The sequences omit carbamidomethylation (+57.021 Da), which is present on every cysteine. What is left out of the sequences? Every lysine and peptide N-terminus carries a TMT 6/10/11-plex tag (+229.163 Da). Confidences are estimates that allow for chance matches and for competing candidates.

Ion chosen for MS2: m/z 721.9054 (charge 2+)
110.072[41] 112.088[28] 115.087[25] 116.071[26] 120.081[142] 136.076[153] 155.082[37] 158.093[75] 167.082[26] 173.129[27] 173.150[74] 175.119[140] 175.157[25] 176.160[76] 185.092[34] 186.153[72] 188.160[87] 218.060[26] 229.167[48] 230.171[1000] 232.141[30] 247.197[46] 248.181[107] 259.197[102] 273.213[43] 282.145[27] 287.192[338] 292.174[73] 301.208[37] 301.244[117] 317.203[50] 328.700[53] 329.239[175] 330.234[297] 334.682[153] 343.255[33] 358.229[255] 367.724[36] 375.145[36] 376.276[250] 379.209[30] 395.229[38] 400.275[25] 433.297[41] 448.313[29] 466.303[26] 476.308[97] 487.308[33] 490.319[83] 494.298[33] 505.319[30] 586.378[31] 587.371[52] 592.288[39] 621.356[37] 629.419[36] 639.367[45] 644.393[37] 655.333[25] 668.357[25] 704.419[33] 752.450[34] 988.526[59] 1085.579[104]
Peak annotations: 112.09 = imm(R-NH3); 158.09 = y_1-NH3; 175.12 = y_1; 230.17 = tag ion; 232.14 = y_2; 259.20 = a_1; 282.15 = int. PPS; 287.19 = b_1; 330.23 = a_2; 358.23 = b_2; 375.15 = y_3-NH3; 395.23 = int. PPSL; 494.30 = int. PPSLV; 592.29 = y_5; 621.36 = b_5-H2O; 639.37 = b_5; 752.45 = b_6; 988.53 = y_9; 1085.58 = y_10
Match: GAPPSLVSLCGR (99%)
Chemical formula: C59[13C]4H108N17[15N]O18S
Error: +3.3 ppm
Intensity explained: 50%
Backbone bonds with an ion: 8 of 11
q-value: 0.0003
Organism: Emiliania huxleyi
Precursor neutral mass: 1441.796 Da

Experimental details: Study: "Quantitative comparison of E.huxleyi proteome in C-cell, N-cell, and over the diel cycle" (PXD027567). Material from Emiliania huxleyi was analysed. Digestion: trypsin. Mass spectrometer: Q Exactive HF. Fragmentation method: HCD.